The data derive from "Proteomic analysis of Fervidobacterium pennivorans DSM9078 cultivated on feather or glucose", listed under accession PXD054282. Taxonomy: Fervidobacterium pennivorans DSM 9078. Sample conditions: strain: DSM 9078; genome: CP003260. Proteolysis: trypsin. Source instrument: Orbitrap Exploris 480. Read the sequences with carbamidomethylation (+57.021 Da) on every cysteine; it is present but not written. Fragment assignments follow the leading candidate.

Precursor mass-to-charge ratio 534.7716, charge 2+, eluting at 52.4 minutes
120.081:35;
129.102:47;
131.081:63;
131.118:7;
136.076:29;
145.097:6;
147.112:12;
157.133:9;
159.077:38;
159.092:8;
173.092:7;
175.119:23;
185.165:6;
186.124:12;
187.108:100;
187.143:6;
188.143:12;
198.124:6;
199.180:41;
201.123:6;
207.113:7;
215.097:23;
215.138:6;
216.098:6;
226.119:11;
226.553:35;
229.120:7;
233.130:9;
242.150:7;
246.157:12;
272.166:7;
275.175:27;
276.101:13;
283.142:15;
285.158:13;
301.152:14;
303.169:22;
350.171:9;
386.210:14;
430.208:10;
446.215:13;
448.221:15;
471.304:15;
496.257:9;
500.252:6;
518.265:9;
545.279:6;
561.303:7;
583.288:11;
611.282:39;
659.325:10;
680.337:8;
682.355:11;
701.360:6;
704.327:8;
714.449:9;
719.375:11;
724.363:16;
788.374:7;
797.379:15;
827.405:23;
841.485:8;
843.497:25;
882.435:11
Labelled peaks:
mz,ion
187.108,y2 +PA
350.171,y3 +Y
682.355,y6 +GKF
797.379,y7 +D
159.077,b2 +SA
719.375,b7
882.435,b8 +Y
701.360,b7-H2O
131.081,a2
301.152,int DGK
448.221,int DGKF
496.257,int GKFY
120.081,imm. F
136.076,imm. Y
Possible peptides:
1. SAIDGKFYPA | 0.98
Formula: C50H73N11O15
Precursor error: -0.1 ppm
Bonds covered: 5 of 9
Protein: ABC-type dipeptide transport system, periplasmic component (Ferpe_1837, H9UEE5)
Position in protein: 73-82
Specificity: one end was not made by the enzyme
Stretches of unproven order: S1-A2, G5-F7, P9-A10